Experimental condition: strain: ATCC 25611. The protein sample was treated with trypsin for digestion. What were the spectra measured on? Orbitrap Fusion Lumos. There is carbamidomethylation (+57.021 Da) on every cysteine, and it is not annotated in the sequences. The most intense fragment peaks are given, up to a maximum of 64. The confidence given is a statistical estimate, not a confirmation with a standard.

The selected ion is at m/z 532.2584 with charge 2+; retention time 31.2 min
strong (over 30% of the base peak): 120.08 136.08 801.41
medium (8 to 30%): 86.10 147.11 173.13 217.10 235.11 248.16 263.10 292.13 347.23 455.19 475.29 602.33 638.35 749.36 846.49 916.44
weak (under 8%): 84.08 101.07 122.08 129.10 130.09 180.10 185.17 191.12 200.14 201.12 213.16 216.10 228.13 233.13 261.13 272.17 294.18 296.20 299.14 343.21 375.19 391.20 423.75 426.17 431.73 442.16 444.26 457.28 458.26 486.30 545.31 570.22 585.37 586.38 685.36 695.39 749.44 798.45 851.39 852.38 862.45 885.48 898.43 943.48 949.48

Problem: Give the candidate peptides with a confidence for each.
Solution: {"FDYYQVTK": "confident"}

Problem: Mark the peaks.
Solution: imm K-NH3 = 84.08; imm Q = 101.07; imm F = 120.08; y1-H2O = 129.10; y1-NH3 = 130.09; imm Y = 136.08; y1 = 147.11; int QV-CO = 200.14; int QV = 228.13; a2 = 235.11; y2 = 248.16; b2 = 263.10; int YQ = 292.13; y3 = 347.23; int YQV = 391.20; b3 = 426.17; int DYY = 442.16; int YYQ = 455.19; y4-H2O = 457.28; y4-NH3 = 458.26; y4 = 475.29; int DYYQ = 570.22; y5 = 638.35; y6 = 801.41; y7-H2O = 898.43; y7 = 916.44
Probable second peptide in the scan: ISLM[+15.9949]GTTAPR, 2+, precursor 531.78. Ions: b2 = 201.12; y2 = 272.17; y3 = 343.21; y4 = 444.26; y5 = 545.31; y6 = 602.33; y7 = 749.36; y8 = 862.45; y9 = 949.48